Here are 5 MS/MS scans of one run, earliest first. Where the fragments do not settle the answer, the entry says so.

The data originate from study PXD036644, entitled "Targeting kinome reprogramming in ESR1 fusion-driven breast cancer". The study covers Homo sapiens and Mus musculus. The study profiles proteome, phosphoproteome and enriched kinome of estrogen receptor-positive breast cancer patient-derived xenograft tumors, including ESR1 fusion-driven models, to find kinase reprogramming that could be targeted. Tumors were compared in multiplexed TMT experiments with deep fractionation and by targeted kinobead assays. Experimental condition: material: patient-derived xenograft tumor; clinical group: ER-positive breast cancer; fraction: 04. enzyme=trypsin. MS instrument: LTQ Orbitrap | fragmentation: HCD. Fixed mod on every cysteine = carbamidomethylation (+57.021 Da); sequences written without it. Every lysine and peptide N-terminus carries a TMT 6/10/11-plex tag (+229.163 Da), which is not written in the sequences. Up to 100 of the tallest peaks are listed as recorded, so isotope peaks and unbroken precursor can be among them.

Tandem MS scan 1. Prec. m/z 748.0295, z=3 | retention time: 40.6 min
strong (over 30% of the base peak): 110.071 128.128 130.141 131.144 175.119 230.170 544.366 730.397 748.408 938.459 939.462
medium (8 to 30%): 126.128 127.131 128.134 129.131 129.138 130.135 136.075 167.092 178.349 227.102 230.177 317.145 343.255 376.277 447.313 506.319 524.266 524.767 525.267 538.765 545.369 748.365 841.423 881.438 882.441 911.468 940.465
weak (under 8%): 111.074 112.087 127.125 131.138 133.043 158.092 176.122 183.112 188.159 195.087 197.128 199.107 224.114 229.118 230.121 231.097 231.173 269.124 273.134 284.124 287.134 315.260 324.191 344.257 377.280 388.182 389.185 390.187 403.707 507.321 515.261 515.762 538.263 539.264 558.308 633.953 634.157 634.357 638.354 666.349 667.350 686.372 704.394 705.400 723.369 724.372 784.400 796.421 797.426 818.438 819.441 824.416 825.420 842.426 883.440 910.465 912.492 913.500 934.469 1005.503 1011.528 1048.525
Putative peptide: LYCGTGGHYADNCPAK [almost certain]
Peaks accounted for: immonium H 110.07; immonium H M+1 111.07; tag reporter 126.13; tag reporter 127.13; tag reporter 127.13; tag reporter 128.13; tag reporter 128.13; tag reporter 129.13; tag reporter 129.14; tag reporter 130.14; tag reporter 130.14; tag reporter 131.14; tag reporter 131.14; immonium C(cam) 133.04; immonium Y 136.08; intact tag 230.17; intact tag M+1 231.17; a1 315.26; b1 343.26; b1 M+1 344.26; y1 376.28; y1 M+1 377.28; y2 447.31; b2 506.32; b2 M+1 507.32; b8^2 538.26; b8^2 M+1 538.77; b8^2 M+2 539.26; y3 544.37; y3 M+1 545.37; y15^3 633.95; a3 638.35; b3 666.35; b3 M+1 667.35; y4 704.39; b4 723.37; b4 M+1 724.37; a5 796.42; y5 818.44; y5 M+1 819.44; b5 824.42; b5 M+1 825.42; b6 881.44; b6 M+1 882.44; b6 M+2 883.44; a7 910.47; b7 938.46; b7 M+1 939.46; b7 M+2 940.47

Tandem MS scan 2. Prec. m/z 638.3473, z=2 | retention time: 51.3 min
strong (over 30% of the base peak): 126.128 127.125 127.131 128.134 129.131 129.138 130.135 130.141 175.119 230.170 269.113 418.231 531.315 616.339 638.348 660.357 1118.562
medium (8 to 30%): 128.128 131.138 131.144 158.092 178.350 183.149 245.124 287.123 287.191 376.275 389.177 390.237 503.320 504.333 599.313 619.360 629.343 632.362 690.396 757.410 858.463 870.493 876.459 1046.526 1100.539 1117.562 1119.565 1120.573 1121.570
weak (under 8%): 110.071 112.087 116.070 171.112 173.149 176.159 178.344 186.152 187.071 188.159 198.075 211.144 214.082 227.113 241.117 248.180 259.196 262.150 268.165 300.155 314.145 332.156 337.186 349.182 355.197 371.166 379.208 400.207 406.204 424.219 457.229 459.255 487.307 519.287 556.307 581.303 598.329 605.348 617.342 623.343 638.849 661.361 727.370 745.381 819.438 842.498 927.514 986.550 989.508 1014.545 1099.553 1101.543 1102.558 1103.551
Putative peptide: GMLEPLGSSR [almost certain]
Peaks accounted for: immonium R-NH3 112.09; tag reporter 126.13; tag reporter 127.13; tag reporter 127.13; tag reporter 128.13; tag reporter 128.13; tag reporter 129.13; tag reporter 129.14; tag reporter 130.14; tag reporter 130.14; tag reporter 131.14; tag reporter 131.14; y1-NH3 158.09; int. LG 171.11; y1 175.12; int. PL-CO 183.15; int. PL 211.14; intact tag 230.17; y2-NH3 245.12; a1 259.20; y2 262.15; int. PLG 268.17; b1 287.19; y3-NH3 332.16; y3 349.18; int. PLGS 355.20; y4-NH3 389.18; a2 390.24; y4 406.20; b2 418.23; a3 503.32; y5 519.29; b3 531.32; y6-H2O 598.33; y6-NH3 599.31; y6 616.34; y6 M+1 617.34; parent-H2O^2 629.34; a4 632.36; parent^2 638.35; parent^2 M+1 638.85; b4 660.36; b4 M+1 661.36; y7-H2O 727.37; y7 745.38; b5 757.41; a6 842.50; y8 858.46; b6 870.49; b7 927.51; a8 986.55; y9 989.51; b8 1014.55

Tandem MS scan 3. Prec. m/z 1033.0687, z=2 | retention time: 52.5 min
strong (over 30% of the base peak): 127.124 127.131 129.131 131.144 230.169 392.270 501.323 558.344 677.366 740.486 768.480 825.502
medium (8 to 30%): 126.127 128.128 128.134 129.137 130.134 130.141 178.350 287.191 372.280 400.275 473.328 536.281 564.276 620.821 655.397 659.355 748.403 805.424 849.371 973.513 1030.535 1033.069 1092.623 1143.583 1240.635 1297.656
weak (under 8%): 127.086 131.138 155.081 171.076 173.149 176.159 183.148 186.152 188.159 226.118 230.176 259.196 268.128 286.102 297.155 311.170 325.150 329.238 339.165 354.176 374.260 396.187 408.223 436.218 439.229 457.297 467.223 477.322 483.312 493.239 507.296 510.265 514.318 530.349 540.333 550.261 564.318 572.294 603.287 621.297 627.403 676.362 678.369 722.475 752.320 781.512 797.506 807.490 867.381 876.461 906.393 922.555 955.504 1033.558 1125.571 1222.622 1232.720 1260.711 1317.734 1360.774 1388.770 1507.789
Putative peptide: unassigned

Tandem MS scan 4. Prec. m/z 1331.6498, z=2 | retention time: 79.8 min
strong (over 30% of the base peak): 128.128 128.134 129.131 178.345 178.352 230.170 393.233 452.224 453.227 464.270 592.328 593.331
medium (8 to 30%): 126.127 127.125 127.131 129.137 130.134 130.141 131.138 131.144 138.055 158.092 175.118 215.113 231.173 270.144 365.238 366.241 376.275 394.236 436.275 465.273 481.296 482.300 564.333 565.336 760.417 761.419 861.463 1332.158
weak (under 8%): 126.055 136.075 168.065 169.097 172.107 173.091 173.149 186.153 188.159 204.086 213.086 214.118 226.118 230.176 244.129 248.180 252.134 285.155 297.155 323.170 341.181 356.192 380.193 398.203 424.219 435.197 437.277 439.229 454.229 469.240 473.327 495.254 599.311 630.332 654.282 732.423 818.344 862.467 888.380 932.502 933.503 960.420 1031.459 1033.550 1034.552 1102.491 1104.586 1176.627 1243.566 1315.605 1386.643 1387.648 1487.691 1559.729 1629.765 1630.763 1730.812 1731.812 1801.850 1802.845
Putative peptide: YAQPATATAATAAAAAAAAYSDGYGR at M+1 [highly likely]
Peaks accounted for: tag reporter 126.13; tag reporter 127.13; tag reporter 127.13; tag reporter 128.13; tag reporter 128.13; tag reporter 129.13; tag reporter 129.14; tag reporter 130.13; tag reporter 130.14; tag reporter 131.14; tag reporter 131.14; immonium Y 136.08; y1-NH3 158.09; int. PA 169.10; int. AT 173.09; y1 175.12; int. AAA 214.12; y2-NH3 215.11; int. QP 226.12; intact tag 230.17; intact tag M+1 231.17; int. ATA 244.13; int. PAT-H2O 252.13; int. PAT 270.14; int. AAAA 285.16; int. AQP 297.16; int. PATA 341.18; a1 365.24; a1 M+1 366.24; b1 393.23; b1 M+1 394.24; int. QPAT 398.20; y4-NH3 435.20; a2 436.28; a2 M+1 437.28; y4 452.22; y4 M+1 453.23; y4 M+2 454.23; b2 464.27; b2 M+1 465.27; a3 564.33; a3 M+1 565.34; b3 592.33; b3 M+1 593.33; y6 654.28; a5 732.42; b5 760.42; b5 M+1 761.42; b6 861.46; b6 M+1 862.47; y8 888.38; b7 932.50; b7 M+1 933.50; b8 1033.55; b8 M+1 1034.55; b9 1104.59; y13 1243.57

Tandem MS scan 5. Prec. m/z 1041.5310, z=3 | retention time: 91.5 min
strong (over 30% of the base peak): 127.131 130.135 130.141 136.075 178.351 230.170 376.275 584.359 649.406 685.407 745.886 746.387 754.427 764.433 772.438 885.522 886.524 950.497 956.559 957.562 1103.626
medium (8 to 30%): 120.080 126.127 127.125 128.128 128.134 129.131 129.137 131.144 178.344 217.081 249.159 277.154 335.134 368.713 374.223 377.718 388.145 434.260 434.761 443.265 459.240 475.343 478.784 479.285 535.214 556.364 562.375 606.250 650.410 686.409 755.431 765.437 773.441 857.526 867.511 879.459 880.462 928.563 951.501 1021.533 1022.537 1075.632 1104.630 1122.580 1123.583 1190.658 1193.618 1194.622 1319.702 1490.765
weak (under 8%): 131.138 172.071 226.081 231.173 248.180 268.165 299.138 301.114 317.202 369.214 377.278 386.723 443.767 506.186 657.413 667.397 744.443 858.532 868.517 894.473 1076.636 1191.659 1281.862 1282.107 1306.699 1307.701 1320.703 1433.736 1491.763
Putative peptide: SGPITSIAFSENGYYLATAADDSSVK [almost certain]
Peaks accounted for: immonium F 120.08; tag reporter 126.13; tag reporter 127.13; tag reporter 127.13; tag reporter 128.13; tag reporter 128.13; tag reporter 129.13; tag reporter 129.14; tag reporter 130.14; tag reporter 130.14; tag reporter 131.14; tag reporter 131.14; immonium Y 136.08; int. NG 172.07; int. SE 217.08; intact tag 230.17; intact tag M+1 231.17; int. YL-CO 249.16; int. GPI 268.17; int. YL 277.15; int. ENG 301.11; b1 317.20; int. NGY 335.13; int. GPIT 369.21; b2 374.22; y1 376.28; y1 M+1 377.28; int. SENG 388.15; y2 475.34; a4 556.36; y3 562.38; b4 584.36; y4 649.41; y4 M+1 650.41; a5 657.41; b5-H2O 667.40; b5 685.41; b5 M+1 686.41; a6 744.44; b6-H2O 754.43; b6-H2O M+1 755.43; y5 764.43; y5 M+1 765.44; b6 772.44; b6 M+1 773.44; a7 857.53; a7 M+1 858.53; b7-H2O 867.51; b7-H2O M+1 868.52; y6 879.46; y6 M+1 880.46; b7 885.52; b7 M+1 886.52; a8 928.56; y7 950.50; y7 M+1 951.50; b8 956.56; b8 M+1 957.56; y8 1021.53; y8 M+1 1022.54; a9 1075.63; a9 M+1 1076.64; b9 1103.63; b9 M+1 1104.63; y9 1122.58; y9 M+1 1123.58; b10 1190.66; b10 M+1 1191.66; y10 1193.62; y10 M+1 1194.62; y11 1306.70; y11 M+1 1307.70; b11 1319.70; b11 M+1 1320.70; b12 1433.74; b13 1490.77; b13 M+1 1491.76